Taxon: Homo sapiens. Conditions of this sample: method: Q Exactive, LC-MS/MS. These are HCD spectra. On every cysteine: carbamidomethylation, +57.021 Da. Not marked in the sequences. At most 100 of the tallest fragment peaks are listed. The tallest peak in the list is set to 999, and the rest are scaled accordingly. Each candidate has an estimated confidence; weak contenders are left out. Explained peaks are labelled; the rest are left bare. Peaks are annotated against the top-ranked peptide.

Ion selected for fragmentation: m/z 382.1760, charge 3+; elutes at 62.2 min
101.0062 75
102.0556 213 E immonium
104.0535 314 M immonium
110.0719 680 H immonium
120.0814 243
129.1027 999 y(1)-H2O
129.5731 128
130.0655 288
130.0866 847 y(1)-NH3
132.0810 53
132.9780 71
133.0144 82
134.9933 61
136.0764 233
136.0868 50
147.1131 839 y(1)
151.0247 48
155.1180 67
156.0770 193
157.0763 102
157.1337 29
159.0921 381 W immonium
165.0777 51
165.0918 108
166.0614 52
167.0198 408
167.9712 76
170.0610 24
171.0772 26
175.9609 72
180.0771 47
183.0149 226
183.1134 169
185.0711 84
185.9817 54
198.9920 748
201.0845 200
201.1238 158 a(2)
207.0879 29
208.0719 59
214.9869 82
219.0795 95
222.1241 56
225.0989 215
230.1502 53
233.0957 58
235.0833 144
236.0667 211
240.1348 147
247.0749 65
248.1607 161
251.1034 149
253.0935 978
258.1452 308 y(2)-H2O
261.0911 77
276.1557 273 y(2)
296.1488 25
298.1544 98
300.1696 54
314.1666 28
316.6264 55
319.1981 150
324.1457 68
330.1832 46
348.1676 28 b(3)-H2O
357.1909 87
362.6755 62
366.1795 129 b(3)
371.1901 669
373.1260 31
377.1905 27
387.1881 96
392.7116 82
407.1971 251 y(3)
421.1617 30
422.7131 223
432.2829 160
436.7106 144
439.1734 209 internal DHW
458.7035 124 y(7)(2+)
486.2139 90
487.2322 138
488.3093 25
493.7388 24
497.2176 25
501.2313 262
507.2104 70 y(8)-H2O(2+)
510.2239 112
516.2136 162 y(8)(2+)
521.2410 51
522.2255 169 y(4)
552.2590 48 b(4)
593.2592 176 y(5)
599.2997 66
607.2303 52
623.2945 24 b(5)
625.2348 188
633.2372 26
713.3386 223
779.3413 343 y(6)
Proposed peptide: LDHWADMEK
Certainty: 0.99
Explained intensity: 40% | Bond coverage: 8 of 8 | Precursor neutral mass: 1143.506 Da | Residues whose order the peaks leave open: none